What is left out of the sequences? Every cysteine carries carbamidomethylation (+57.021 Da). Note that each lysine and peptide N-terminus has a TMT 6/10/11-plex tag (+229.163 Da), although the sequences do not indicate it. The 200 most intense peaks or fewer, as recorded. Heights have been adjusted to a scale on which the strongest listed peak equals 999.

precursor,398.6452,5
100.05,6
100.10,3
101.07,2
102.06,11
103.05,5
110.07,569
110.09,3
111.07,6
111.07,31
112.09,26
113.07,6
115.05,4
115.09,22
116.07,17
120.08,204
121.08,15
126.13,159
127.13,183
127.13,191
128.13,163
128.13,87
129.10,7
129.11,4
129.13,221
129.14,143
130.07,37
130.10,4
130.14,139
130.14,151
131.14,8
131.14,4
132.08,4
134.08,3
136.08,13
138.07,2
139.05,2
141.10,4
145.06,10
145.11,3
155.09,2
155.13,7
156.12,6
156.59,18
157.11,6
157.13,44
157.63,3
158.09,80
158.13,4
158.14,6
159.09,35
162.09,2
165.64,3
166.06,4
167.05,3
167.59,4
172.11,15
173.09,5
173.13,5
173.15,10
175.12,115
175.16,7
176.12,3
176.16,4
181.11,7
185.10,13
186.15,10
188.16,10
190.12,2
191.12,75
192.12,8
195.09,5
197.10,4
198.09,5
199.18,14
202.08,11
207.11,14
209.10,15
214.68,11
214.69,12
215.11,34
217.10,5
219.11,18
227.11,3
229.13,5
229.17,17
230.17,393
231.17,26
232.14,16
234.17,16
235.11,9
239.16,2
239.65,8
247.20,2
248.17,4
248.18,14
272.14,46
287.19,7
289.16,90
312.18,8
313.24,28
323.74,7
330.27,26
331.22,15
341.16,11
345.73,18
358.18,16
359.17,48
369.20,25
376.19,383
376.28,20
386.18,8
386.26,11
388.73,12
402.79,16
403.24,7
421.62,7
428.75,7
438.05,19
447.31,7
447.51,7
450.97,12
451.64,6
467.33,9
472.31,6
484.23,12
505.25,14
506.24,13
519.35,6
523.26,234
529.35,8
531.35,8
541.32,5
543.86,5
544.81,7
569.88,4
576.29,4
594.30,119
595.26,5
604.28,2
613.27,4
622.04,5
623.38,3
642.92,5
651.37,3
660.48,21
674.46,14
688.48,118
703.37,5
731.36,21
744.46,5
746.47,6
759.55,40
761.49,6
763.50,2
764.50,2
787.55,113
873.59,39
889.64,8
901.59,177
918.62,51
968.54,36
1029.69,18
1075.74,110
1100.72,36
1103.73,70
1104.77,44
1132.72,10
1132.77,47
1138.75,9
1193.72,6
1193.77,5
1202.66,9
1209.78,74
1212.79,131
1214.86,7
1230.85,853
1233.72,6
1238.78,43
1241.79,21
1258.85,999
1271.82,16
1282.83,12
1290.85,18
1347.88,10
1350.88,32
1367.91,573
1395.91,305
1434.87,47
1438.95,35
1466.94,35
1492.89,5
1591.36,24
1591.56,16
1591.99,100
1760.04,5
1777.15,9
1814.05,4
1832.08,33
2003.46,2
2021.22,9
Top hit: TKVNKHAFSGGR (99%)
Elemental formula: C80[13C]12H152N23[15N]3O22; Precursor error: +0.4 ppm; Explained intensity: 79%; Source protein: Tryptophan--tRNA ligase, cytoplasmic (WARS1, P23381); Protein positions: 370-381; Order not fixed by the main ion series: none
Fragment assignments: imm(H) at 110.07; imm(H) iso1 at 111.07; imm(R-NH3) at 112.09; internal GG at 115.05; imm(F) at 120.08; imm(F) iso1 at 121.08; tag reporter at 126.13; tag reporter at 127.13; tag reporter at 127.13; tag reporter at 128.13; tag reporter at 128.13; imm(R) at 129.11; tag reporter at 129.13; tag reporter at 129.14; tag reporter at 130.14; tag reporter at 130.14; tag reporter at 131.14; tag reporter at 131.14; internal SG at 145.06; y1-H2O at 157.11; y1-NH3 at 158.09; y1 at 175.12; y1 iso1 at 176.12; internal HA-CO at 181.11; internal AF-CO at 191.12; internal AF-CO iso1 at 192.12; internal SGG at 202.08; internal FS-CO at 207.11; internal HA at 209.10; y2-NH3 at 215.11; internal FS-H2O at 217.10; internal AF at 219.11; tag ion at 230.17; tag ion iso1 at 231.17; y2 at 232.14; internal FS at 235.11; y3-NH3 at 272.14; y3 at 289.16; b1 at 331.22; y4-H2O at 358.18; y4-NH3 at 359.17; y4 at 376.19; internal NK at 472.31; y5-H2O at 505.25; y5-NH3 at 506.24; y5 at 523.26; y8^2 at 544.81; y6-H2O at 576.29; y6 at 594.30; y10^2 at 651.37; a2 at 660.48; b2 at 688.48; y7 at 731.36; a3 at 759.55; b3 at 787.55; a4 at 873.59; b4 at 901.59; y9 at 1202.66; a5 at 1230.85; b5 at 1258.85; a6 at 1367.91; b6 at 1395.91; a7 at 1438.95; b7 at 1466.94

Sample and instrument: Taxon: Homo sapiens. Recorded for this sample: strain: iPSC line with NKX2-1 GFP and SFTPC tdTomato reporters; material: iPSC-derived alveolar epithelial type 2 cells; genotype: doxycycline-inducible KRAS G12D in AAVS1; extract: whole proteome; tmt mix: doxycycline vs vehicle. Digestion of the proteins employed trypsin. Acquisition instrument: Q Exactive HF-X. Note that fragments of known charge are reported as if singly charged.